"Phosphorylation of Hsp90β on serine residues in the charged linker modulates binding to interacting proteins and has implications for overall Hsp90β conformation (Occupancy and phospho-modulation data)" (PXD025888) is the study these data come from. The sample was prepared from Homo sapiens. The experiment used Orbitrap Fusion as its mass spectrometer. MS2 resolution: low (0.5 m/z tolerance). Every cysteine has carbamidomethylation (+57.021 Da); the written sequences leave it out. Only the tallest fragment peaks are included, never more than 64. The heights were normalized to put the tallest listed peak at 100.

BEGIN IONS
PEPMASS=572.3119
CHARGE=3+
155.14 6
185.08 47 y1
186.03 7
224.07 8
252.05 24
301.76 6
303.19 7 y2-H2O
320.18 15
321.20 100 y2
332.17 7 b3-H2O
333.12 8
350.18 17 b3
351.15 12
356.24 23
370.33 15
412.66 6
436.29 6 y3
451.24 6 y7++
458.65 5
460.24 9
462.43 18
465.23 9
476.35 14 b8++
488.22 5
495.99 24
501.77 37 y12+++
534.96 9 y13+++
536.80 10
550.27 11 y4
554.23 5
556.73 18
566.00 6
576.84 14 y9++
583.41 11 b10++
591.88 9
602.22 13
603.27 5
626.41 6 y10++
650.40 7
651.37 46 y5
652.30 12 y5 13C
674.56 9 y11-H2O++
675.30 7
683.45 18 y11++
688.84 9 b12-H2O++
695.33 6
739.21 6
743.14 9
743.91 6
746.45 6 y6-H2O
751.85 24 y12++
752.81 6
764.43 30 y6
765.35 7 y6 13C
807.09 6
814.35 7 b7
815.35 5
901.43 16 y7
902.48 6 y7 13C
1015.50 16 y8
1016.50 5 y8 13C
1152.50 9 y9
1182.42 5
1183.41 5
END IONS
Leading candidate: LVHNVHNHITNDK(+8.01)R(+10.01) 99%
Modified residues: a heavy SILAC label on K13 and a heavy SILAC label on R14; Chemical formula: C60[13C]12H117N21[15N]6O21; Share of listed intensity explained: 60%; Protein match: Uncharacterized protein C14orf93 (C14orf93, Q9H972); Location: 308-321; Order not fixed by the main ion series: none